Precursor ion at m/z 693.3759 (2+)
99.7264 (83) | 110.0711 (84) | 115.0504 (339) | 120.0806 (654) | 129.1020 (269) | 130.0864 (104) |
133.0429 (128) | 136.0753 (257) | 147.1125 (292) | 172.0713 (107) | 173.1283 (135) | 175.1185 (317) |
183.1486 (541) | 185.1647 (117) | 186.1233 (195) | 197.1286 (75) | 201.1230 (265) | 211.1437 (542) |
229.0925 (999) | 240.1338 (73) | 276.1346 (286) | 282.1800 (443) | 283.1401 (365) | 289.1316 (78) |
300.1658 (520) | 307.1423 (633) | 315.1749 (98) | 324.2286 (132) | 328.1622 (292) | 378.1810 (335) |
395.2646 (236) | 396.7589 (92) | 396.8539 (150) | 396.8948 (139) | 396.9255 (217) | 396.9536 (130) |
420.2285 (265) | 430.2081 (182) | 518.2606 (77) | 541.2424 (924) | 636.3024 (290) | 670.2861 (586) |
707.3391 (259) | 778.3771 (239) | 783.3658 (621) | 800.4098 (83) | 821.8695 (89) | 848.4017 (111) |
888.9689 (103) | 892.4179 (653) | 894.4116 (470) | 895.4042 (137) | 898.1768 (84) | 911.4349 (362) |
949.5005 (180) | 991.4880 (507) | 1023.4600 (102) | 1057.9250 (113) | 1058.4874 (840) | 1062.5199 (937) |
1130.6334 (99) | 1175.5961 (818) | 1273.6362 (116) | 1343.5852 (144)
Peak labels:
m/z 147.1125: y1
m/z 420.2285: y3
m/z 636.3024: y5
m/z 707.3391: y6
m/z 778.3771: y7
m/z 892.4179: y8
m/z 991.4880: y9
m/z 1062.5199: y10
m/z 211.1437: b2
m/z 324.2286: b3
m/z 395.2646: b4
m/z 129.1020: y1-H2O
m/z 130.0864: y1-NH3
m/z 949.5005: b10-NH3
m/z 183.1486: a2
m/z 282.1800: internal PLA
m/z 133.0429: C(cam) immonium
Best hit: LPLAVNAASEC(+57.02)LK
Match probability: 95%
Other possibilities: none close
Modifications: carbamidomethylation on C11
Chemical formula: C60H104N16O19S
Calculated mass: 1384.7384 Da
From protein: HEAT repeat protein (G4LVD2)
Stretches of unproven order: L1-P2, S9-E10, C11-L12
Probable co-eluting peptide: GGNVFQIEYAC(+57.02)K, charge 2, m/z 693.33; its peaks: b2 115.0504, b3 229.0925, y2 307.1423, b4 328.1622, y3 378.1810, y4 541.2424, y5 670.2861, y6 783.3658

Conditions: Sample origin: Schistosoma mansoni. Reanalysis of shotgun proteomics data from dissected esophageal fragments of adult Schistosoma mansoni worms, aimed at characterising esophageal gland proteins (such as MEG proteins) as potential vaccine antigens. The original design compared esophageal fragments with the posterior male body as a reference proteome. The sample: material: esophageal fragment of adult worm; time: adult, 45 days after mouse infection. Protein cleavage by trypsin. Spectra from Q Exactive HF.